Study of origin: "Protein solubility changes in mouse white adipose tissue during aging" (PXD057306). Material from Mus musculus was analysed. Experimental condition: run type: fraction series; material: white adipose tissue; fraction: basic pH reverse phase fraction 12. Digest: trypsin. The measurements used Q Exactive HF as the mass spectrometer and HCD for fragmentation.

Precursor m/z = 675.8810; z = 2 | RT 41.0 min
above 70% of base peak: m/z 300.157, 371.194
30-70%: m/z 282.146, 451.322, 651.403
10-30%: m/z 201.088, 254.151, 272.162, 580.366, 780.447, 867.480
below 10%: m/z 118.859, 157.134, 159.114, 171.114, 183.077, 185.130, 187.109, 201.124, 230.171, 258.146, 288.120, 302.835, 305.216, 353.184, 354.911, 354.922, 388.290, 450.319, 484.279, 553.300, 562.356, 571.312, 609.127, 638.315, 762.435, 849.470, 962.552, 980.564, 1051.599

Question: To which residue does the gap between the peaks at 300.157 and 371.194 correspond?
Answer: The gap comes to 71.037. The residue that fits is alanine (A), residue mass 71.037.

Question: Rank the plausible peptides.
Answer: [Acetyl]-ASVALSEAEK[TMTpro]
Probability: 99%

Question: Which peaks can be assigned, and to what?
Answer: AL-28 internal 157.134 | SV-28 internal 159.114 | VA internal 171.114 | b2-18 183.077 | AL internal 185.130 | SV internal 187.109 | b2 201.088 | LS internal 201.124 | SVA internal 258.146 | a3 272.162 | b3-18 282.146 | SEA internal 288.120 | b3 300.157 | tag ion 305.216 | b4-18 353.184 | b4 371.194 | y1 451.322 | b5 484.279 | b6-18 553.300 | y2-18 562.356 | b6 571.312 | y2 580.366 | y3 651.403 | y4-18 762.435 | y4 780.447 | y5-18 849.470 | y5 867.480 | y6-18 962.552 | y6 980.564 | y7 1051.599

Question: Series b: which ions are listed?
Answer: b2, b3, b4, b5 and b6.